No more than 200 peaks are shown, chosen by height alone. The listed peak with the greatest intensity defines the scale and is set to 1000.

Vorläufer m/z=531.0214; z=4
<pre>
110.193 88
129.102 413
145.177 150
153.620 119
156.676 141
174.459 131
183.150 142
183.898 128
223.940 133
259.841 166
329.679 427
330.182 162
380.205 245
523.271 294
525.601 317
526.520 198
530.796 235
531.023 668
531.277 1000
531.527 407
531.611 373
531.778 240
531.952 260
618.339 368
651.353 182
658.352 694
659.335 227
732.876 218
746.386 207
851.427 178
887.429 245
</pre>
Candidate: KQQEELMKAFETPEEKR - uncertain, 60%
Identified fragments: 531.277 precursor++++ iso1; 658.352 y5+; 531.023 precursor++++; 329.679 y5++; 531.527 precursor++++ iso2; 380.205 y6++; 887.429 b7+; 531.778 precursor++++ iso3; 526.520 precursor-H2O++++; 330.182 y5++ iso1

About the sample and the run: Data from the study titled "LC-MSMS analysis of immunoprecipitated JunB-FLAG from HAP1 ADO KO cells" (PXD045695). Species sampled: Homo sapiens. Experimental condition: strain: HAP1; material: cells; genotype: ADO knockout, transfected with JUNB-FLAG plasmid; health: chronic myelogenous leukemia derived cell line; treatment: non-targeting control siRNA; dose: 25 nM siRNA; medium: IMDM; extract: JUNB-FLAG immunoprecipitation (Flag-Trap), Arg-C digest. The instrument was Orbitrap Eclipse, and the fragmentation method was HCD.